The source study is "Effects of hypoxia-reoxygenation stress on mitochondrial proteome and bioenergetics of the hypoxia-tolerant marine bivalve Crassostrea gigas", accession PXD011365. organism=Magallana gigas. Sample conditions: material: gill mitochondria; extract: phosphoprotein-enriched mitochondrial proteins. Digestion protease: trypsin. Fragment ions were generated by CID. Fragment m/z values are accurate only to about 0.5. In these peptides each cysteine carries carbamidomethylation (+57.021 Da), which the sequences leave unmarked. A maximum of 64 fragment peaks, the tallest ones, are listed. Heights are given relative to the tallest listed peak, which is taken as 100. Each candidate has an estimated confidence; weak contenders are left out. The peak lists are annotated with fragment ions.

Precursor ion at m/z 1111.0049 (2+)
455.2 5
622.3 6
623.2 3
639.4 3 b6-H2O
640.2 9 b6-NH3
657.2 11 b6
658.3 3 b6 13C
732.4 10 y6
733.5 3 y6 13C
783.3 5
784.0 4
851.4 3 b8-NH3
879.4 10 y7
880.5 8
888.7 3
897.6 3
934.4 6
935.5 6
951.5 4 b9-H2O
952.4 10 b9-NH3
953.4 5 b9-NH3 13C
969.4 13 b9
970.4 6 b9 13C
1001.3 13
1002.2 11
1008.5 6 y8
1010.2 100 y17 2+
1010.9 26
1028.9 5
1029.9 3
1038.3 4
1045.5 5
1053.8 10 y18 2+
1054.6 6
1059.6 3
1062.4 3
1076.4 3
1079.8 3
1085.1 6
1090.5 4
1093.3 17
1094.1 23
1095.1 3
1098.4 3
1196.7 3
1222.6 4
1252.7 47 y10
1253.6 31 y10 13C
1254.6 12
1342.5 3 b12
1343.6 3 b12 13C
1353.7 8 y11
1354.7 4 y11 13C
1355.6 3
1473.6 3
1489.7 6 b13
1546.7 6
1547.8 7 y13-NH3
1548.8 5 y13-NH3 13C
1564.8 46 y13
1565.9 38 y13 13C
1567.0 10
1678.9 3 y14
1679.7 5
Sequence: DSPENNPNTPFEFTQENIK
Probability: 0.99
Mods: none
Calculated mass: 2219.9971 Da
Explained intensity: 63%
Bond coverage: 9 of 18
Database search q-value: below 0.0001